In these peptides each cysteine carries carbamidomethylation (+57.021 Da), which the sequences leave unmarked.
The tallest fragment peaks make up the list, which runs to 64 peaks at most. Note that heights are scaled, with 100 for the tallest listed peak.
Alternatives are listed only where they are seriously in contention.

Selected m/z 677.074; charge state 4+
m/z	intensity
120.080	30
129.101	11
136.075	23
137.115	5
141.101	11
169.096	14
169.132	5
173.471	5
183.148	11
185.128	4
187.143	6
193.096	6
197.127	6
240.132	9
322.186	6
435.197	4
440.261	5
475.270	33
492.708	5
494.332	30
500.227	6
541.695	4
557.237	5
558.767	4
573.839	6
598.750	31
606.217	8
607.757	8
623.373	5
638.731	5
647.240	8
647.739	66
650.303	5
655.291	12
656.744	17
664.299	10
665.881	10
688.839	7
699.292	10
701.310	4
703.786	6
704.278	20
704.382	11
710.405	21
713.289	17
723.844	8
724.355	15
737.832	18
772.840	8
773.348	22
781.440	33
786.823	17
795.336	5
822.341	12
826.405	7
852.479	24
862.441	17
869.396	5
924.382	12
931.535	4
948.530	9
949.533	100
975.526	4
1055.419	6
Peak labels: 185.128 y1, 494.332 y4, 623.373 y5, 710.405 y6, 781.440 y7, 852.479 y8, 949.533 y9, 475.270 y9 2+, 701.310 b6, 541.695 b9 2+, 606.217 b10 2+, 656.744 b11 2+, 713.289 b12 2+, 786.823 b13 2+, 822.341 b14 2+, 931.535 y9-H2O, 869.396 b8-H3PO4, 435.197 b8-H3PO4 2+, 492.708 b9-H3PO4 2+, 557.237 b10-H3PO4 2+, 607.757 b11-H3PO4 2+, 647.739 b11-H2O 2+, 664.299 b12-H3PO4 2+, 704.278 b12-H2O 2+, 737.832 b13-H3PO4 2+, 773.348 b14-H3PO4 2+, 141.101 int. PA-CO, 169.096 int. PA, 169.132 int. PV-CO, 197.127 int. PV, 240.132 int. PAA, 120.080 F immonium
Call: R[Label:13C(6)15N(4)]R[Label:13C(6)15N(4)]GSS[Phospho]GS[Phospho]VDETLFALPAASEPVIR[Label:13C(6)15N(4)] 0.65; R[Label:13C(6)15N(4)]R[Label:13C(6)15N(4)]GS[Phospho]SGS[Phospho]VDETLFALPAASEPVIR[Label:13C(6)15N(4)] 0.15; R[Label:13C(6)15N(4)]R[Label:13C(6)15N(4)]GS[Phospho]S[Phospho]GSVDETLFALPAASEPVIR[Label:13C(6)15N(4)] 0.15
Taxon: Homo sapiens

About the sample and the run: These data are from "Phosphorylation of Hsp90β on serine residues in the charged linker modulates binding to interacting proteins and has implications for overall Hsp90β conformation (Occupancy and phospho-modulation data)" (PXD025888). Species: Homo sapiens. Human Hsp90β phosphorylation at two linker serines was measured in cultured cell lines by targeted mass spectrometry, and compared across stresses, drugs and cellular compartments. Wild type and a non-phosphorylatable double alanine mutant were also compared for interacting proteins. MS instrument: Orbitrap Fusion.